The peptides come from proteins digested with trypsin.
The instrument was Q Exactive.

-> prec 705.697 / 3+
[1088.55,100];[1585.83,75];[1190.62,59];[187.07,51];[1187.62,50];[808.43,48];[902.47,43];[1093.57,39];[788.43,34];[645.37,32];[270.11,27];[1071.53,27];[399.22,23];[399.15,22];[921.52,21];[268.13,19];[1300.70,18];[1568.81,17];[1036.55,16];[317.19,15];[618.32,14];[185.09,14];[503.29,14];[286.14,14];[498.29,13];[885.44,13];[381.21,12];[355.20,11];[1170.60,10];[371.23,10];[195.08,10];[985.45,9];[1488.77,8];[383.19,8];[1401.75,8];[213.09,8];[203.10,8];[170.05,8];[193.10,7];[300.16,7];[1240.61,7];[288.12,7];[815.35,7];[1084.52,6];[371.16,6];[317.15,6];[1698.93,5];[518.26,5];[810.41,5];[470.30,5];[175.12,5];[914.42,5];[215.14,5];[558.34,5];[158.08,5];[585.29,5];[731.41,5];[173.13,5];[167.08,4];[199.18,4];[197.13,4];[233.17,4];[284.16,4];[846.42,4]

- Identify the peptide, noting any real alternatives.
  ETGELPSTLVWNGLDNNKK
Posterior probability: 99%
Next best: none close

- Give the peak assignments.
  167.08 PS-H2O internal | 185.09 PS internal | 187.07 GE internal | 197.13 TL-H2O internal | 203.10 a2 | 213.09 b2-H2O | 215.14 TL internal | 268.13 PST-H2O internal | 270.11 b3-H2O | 286.14 PST internal | 288.12 b3 | 300.16 GEL internal | 399.15 b4-H2O | 399.22 LPST internal | 498.29 PSTLV internal | 503.29 y4 | 618.32 y5 | 731.41 y6 | 788.43 y7 | 885.44 y8-NH3 | 902.47 y8 | 1071.53 y9-NH3 | 1088.55 y9 | 1170.60 y10-NH3 | 1187.62 y10 | 1300.70 y11 | 1401.75 y12 | 1488.77 y13 | 1568.81 y14-NH3 | 1585.83 y14 | 1698.93 y15

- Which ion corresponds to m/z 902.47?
  Assignment for m/z 902.47: y8, i.e. the last 8 residues (NGLDNNKK), charge 1+.

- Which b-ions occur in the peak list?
  b3.

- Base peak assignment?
  At m/z 1088.55: y9, corresponding to the last 9 residues (WNGLDNNKK), charge 1+.